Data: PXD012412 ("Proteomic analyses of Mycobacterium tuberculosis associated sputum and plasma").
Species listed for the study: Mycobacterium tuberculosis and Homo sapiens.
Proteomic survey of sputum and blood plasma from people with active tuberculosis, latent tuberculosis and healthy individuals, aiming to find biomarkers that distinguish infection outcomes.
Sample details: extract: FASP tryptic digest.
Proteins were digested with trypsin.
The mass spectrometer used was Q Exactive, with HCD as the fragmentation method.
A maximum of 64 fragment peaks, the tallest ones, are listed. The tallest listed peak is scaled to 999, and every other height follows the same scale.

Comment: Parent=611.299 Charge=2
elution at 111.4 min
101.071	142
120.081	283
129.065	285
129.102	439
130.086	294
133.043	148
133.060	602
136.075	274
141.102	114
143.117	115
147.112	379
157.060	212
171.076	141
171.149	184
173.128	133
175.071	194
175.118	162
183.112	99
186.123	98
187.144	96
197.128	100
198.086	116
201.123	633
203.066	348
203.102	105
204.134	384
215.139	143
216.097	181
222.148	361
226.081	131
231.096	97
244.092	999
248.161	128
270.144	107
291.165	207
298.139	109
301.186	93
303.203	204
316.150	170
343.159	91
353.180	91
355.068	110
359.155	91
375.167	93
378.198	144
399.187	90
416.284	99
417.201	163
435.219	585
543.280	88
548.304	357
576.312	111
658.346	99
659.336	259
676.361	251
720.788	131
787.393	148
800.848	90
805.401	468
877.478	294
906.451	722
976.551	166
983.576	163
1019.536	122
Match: SDLTEQLGSSGK, 99%
Modifications: none
Chemical formula: C49H84N14O22
Bonds covered: 10 of 11
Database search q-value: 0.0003
Observed mass: 1220.583 Da
Peptide ends: one end was not made by the enzyme
Fragment matches: 101.071 [imm. Q], 129.102 [y1-H2O], 130.086 [y1-NH3], 147.112 [y1], 175.071 [a2], 186.123 [y2-H2O], 203.066 [b2], 204.134 [y2], 291.165 [y3], 298.139 [b3-H2O], 316.150 [b3], 359.155 [internal TEQ], 378.198 [y4], 399.187 [b4-H2O], 417.201 [b4], 435.219 [y5], 548.304 [y6], 658.346 [y7-H2O], 659.336 [y7-NH3], 676.361 [y7], 805.401 [y8], 906.451 [y9], 1019.536 [y10]